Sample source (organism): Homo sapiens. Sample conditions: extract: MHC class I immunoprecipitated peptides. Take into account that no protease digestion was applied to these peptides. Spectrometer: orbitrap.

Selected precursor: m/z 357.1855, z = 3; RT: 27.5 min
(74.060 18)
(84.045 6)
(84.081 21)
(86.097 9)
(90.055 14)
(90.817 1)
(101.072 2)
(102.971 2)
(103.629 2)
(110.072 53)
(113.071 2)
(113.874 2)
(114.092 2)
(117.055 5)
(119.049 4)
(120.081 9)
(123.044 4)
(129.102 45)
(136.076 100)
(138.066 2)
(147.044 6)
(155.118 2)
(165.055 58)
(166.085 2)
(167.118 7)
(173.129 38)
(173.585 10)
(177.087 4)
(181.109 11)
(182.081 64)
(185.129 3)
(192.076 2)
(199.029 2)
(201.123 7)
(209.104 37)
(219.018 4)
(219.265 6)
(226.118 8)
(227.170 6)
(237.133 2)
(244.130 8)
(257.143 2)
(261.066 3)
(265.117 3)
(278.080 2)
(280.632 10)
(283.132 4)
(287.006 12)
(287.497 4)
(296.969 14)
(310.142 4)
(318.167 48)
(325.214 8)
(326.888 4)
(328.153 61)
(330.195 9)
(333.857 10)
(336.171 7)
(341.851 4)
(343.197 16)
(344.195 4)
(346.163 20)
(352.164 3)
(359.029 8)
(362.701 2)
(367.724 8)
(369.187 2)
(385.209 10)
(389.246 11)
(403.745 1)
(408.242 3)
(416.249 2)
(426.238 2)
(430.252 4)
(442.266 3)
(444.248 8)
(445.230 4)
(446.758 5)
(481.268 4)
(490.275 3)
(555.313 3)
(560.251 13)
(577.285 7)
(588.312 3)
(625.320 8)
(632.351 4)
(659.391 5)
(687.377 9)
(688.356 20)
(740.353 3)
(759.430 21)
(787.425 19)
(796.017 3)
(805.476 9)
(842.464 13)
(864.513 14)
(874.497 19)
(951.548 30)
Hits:
  HAHVDKVTY (confidence 99%)
Elemental formula: C48H72N14O14
Monoisotopic mass: 1068.5352 Da
Precursor mass error: -0.5 ppm
Backbone bonds with an ion: 7 of 8
Order taken from the database: H1-A2
Matched peaks:
182.081: y1
283.132: y2
625.320: y5
362.701: y6++
209.104: b2
346.163: b3
173.585: b3++
445.230: b4
560.251: b5
280.632: b5++
688.356: b6
787.425: b7
265.117: y2-H2O
328.153: b3-H2O
336.171: b6-NH3++
385.209: b7-H2O++
181.109: a2
318.167: a3
759.430: a7
173.129: int. VT-CO
201.123: int. VT
237.133: int. HV
244.130: int. DK
343.197: int. VDK
352.164: int. HVD
442.266: int. VDKV
444.248: int. DKVT
74.060: T immonium
84.081: K-NH3 immonium
110.072: H immonium
136.076: Y immonium